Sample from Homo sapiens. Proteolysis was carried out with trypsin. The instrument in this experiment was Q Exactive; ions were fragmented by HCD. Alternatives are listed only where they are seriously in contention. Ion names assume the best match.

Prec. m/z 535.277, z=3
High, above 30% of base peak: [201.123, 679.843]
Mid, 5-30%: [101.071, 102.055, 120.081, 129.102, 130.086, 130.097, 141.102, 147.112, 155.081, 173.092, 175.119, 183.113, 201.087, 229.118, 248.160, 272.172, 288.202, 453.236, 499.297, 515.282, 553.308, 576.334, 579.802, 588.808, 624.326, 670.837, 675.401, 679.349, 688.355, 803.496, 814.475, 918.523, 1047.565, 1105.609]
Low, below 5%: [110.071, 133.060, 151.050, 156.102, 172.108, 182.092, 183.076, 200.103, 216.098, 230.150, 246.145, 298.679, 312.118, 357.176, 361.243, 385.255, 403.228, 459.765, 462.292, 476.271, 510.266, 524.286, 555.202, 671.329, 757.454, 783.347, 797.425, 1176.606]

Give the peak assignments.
[(201.123, "a2"), (679.843, "y12-NH3^2"), (624.326, "y11^2"), (248.160, "y2"), (229.118, "b2"), (679.349, "y12-H2O^2"), (129.102, "y1-H2O"), (101.071, "Q immonium"), (147.112, "y1"), (675.401, "y6"), (576.334, "y5"), (579.802, "y10-H2O^2"), (102.055, "E immonium"), (918.523, "y8"), (130.086, "y1-NH3"), (201.087, "int. AE"), (688.355, "y12^2"), (1047.565, "y9"), (515.282, "y9-H2O^2"), (803.496, "y7"), (588.808, "y10^2"), (173.092, "int. AE-CO"), (172.108, "int. QA-CO"), (1176.606, "y10"), (459.765, "y8^2"), (230.150, "y2-H2O"), (200.103, "int. QA"), (524.286, "y9^2"), (183.076, "int. AE-H2O"), (462.292, "y4"), (361.243, "y3"), (357.176, "b3"), (216.098, "int. NT")]

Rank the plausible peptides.
#1 DLQAEEDKVNTLTK, probability 99%